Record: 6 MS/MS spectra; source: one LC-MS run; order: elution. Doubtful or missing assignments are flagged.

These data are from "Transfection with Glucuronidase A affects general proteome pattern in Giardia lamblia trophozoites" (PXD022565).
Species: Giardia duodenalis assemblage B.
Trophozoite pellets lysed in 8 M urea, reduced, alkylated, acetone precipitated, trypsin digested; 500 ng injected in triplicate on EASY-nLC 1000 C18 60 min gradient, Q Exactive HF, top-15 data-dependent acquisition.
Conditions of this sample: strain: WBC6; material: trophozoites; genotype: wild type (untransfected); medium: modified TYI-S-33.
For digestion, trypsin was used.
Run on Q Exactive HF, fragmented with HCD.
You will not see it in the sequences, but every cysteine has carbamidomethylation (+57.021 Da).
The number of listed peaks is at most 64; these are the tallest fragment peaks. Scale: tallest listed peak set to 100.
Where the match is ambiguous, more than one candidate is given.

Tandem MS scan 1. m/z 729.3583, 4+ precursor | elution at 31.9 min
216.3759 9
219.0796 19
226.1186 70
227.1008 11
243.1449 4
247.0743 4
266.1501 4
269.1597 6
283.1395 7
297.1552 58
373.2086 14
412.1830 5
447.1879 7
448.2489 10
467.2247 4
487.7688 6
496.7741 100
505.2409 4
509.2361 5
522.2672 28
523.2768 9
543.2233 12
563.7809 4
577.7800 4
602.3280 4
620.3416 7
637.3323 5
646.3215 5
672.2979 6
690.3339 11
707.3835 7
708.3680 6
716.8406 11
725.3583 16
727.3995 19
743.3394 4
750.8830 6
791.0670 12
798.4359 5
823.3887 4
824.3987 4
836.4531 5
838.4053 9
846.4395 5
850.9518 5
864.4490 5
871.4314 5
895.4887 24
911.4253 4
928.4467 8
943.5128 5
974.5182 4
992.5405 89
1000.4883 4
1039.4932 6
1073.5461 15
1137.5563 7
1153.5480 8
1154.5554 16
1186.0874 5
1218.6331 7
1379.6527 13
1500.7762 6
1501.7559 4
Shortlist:
* DMPQAPGAPSFDAKPANPEPPAPKEPEK selected as M+1, 0.90
Modifications: none
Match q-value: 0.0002
Matched peaks: 219.0796 a2; 226.1186 int PQ; 227.1008 int PE; 247.0743 b2; 266.1501 int PPA; 283.1395 int PAN; 297.1552 int PQA; 373.2086 y3; 412.1830 int ANPE; 447.1879 int PSFD; 448.2489 y8++; 487.7688 y9-H2O++; 496.7741 y9++; 509.2361 int PANPE; 522.2672 int PQAPGA; 543.2233 b5; 620.3416 int PPAPKE; 646.3215 int PSFDAK; 727.3995 y6; 750.8830 y14++; 791.0670 y23+++; 798.4359 y7; 895.4887 y8; 992.5405 y9; 1073.5461 y20++; 1186.0874 y23++; 1218.6331 y11; 1500.7762 y14

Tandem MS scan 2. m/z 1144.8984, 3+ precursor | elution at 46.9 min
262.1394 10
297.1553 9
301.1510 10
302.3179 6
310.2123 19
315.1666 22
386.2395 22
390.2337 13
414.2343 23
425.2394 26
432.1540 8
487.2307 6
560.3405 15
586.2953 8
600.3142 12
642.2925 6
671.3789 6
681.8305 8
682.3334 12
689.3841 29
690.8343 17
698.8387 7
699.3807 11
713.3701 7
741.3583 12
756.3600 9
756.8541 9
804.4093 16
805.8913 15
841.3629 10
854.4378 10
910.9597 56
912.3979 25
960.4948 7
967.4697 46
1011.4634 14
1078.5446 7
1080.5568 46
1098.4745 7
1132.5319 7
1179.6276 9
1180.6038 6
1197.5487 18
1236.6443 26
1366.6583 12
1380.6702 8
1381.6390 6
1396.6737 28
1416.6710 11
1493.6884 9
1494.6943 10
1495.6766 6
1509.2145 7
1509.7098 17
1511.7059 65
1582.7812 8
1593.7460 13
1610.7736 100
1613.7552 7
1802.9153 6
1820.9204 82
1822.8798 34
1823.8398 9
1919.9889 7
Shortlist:
* ISNVWVAGNHSNTMVPIVDCGVIYDEGLKDK selected as M+2, 0.98
Modifications: only the fixed ones
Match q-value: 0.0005
Matched peaks: 262.1394 y2; 297.1553 b3-H2O; 301.1510 int SNV; 310.2123 int VPI; 315.1666 b3; 386.2395 a4; 390.2337 y3; 414.2343 b4; 425.2394 int PIVD; 432.1540 int VDCG; 487.2307 int SNVW; 560.3405 y5; 600.3142 b5; 642.2925 int PIVDCG; 671.3789 y6-H2O; 681.8305 b13-H2O++; 682.3334 b13-H2O++ M+1; 689.3841 y6; 690.8343 b13++; 698.8387 y12++; 699.3807 b6; 756.3600 b14++; 804.4093 y7; 805.8913 b15++; 910.9597 b17++; 960.4948 b18++; 967.4697 y8; 1078.5446 b10; 1080.5568 y9; 1179.6276 y10; 1236.6443 y11; 1366.6583 y25++; 1380.6702 b13; 1396.6737 y12; 1493.6884 b14-H2O; 1494.6943 b14-NH3; 1509.2145 y27++; 1509.7098 y27++ M+1; 1511.7059 b14; 1582.7812 a15; 1593.7460 b15-NH3; 1610.7736 b15; 1802.9153 b17-H2O; 1820.9204 b17; 1919.9889 b18

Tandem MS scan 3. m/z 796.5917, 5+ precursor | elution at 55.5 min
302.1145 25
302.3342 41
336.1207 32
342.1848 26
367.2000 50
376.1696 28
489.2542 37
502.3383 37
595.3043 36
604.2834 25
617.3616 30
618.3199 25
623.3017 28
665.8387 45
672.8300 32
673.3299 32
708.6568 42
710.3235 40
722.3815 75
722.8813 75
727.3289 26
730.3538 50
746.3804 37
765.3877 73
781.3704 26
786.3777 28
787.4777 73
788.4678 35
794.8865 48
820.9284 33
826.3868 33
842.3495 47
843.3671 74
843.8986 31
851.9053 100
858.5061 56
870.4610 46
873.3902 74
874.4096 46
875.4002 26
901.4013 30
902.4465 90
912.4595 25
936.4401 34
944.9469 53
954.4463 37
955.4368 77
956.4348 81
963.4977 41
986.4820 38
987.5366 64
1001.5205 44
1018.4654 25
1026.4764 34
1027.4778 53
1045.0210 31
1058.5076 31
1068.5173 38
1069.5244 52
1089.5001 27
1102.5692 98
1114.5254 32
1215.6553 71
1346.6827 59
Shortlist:
* LDLDNEEDKKLLVDVWYWNEETDIVHNGQVYGK selected as M+2, 0.90
Modifications: none
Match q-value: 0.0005
Matched peaks: 367.2000 y3; 665.8387 y12++; 730.3538 y13++; 765.3877 y7; 786.3777 y14-NH3++; 794.8865 y14++; 820.9284 b14++; 851.9053 y15++; 870.4610 b15++; 902.4465 y8; 936.4401 y16-NH3++; 944.9469 y16++; 963.4977 b16++; 1001.5205 y9; 1026.4764 y17++; 1045.0210 b17++

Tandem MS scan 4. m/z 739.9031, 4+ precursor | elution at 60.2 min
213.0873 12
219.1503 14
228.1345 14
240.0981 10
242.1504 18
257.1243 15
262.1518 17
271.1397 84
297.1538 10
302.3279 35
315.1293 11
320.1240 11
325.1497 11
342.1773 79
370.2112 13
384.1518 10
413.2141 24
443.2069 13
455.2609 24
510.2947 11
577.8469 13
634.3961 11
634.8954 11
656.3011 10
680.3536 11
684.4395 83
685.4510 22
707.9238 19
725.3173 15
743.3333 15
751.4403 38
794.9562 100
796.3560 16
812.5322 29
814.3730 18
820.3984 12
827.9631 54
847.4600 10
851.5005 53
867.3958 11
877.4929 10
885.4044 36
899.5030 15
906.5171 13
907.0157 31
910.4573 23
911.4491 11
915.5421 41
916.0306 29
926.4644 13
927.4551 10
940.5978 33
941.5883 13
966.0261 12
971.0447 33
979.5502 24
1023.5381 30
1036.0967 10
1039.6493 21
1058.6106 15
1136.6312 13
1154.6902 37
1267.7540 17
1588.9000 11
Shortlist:
* AAQAAGDASAALQQLSSFIDVQKPILVSR selected as M+1, 0.99
Modifications: none
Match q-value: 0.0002
Matched peaks: 228.1345 int VQ; 242.1504 int LQ; 257.1243 int QQ; 262.1518 y2; 271.1397 b3; 315.1293 int AAGD; 325.1497 b4-NH3; 342.1773 b4; 370.2112 int LQQ; 413.2141 b5; 577.8469 y10++; 634.3961 y11++; 634.8954 y11++ M+1; 656.3011 b8; 684.4395 y6; 707.9238 y12++; 725.3173 b9-H2O; 743.3333 b9; 751.4403 y13++; 794.9562 y14++; 796.3560 b10-H2O; 812.5322 y7; 814.3730 b10; 851.5005 y15++; 867.3958 b11-H2O; 885.4044 b11; 906.5171 y16-H2O++; 907.0157 y16-NH3++; 940.5978 y8; 971.0447 y17-NH3++; 979.5502 y17++; 1036.0967 y18++; 1039.6493 y9; 1154.6902 y10; 1267.7540 y11; 1588.9000 y14

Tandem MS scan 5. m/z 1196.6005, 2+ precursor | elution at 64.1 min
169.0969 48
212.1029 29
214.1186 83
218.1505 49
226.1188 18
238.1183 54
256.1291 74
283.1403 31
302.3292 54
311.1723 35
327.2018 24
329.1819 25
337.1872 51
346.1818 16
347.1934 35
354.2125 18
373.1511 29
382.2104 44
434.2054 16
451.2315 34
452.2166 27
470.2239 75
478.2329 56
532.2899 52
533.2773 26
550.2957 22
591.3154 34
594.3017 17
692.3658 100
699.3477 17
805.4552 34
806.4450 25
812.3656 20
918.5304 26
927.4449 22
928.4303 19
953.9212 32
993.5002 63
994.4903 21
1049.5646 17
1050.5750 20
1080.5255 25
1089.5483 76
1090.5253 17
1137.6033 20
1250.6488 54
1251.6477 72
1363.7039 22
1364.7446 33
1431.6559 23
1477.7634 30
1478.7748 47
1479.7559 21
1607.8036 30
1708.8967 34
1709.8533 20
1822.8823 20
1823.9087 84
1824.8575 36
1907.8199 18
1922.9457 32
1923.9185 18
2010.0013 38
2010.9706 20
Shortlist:
* VNPASVDTEN[+0.9840]INSMLITLMEAK selected as M+1, 0.75
* VNPASVDTENIN[+0.9840]SMLITLMEAK selected as M+1, 0.10
* VNPASVDTENINSMLITLMEAK selected as M+2, 0.05
Either deamidation, or the instrument picked a heavier isotope.
Matched peaks, taking the likeliest candidate: 169.0969 int PA; 212.1029 int NP; 214.1186 b2; 218.1505 y2; 238.1183 int PAS-H2O; 256.1291 int PAS; 283.1403 int NPA; 311.1723 b3; 329.1819 y3-H2O; 346.1818 int TLM; 347.1934 y3; 354.2125 a4; 382.2104 b4; 451.2315 b5-H2O; 452.2166 b5-NH3; 470.2239 int PASVD; 478.2329 y4; 550.2957 b6-H2O; 591.3154 y5; 692.3658 y6; 805.4552 y7; 918.5304 y8; 1049.5646 y9; 1050.5750 y9 M+1; 1080.5255 y20-H2O++; 1089.5483 y20++; 1250.6488 y11; 1251.6477 y11 M+1; 1478.7748 y13; 1607.8036 y14; 1823.9087 y16; 1922.9457 y17; 2010.0013 y18

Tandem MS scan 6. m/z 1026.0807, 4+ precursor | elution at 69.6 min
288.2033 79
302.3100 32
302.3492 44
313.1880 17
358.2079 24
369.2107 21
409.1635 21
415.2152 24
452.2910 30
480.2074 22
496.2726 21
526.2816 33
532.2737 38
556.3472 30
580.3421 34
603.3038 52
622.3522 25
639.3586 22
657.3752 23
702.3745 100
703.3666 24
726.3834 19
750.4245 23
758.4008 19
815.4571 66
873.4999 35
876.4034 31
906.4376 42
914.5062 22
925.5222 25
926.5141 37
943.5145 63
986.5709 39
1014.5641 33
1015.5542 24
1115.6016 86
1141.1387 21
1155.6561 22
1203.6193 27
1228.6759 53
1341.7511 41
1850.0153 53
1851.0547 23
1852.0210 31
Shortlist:
* LVDSVTSLVTGQGTVLTPAVLAQPSPVQLLTAQLVAEDLR selected as M+1, 0.90
Modifications: none
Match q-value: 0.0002
Matched peaks: 288.2033 y2; 369.2107 int TPAV; 415.2152 b4; 496.2726 b5-H2O; 532.2737 y4; 580.3421 int PAVLAQ; 603.3038 y5; 622.3522 int PSPVQL; 702.3745 b7; 815.4571 b8; 914.5062 b9; 925.5222 y17++; 943.5145 y8; 1014.5641 y9; 1015.5542 b10; 1115.6016 y10; 1228.6759 y11; 1341.7511 y12; 1850.0153 y17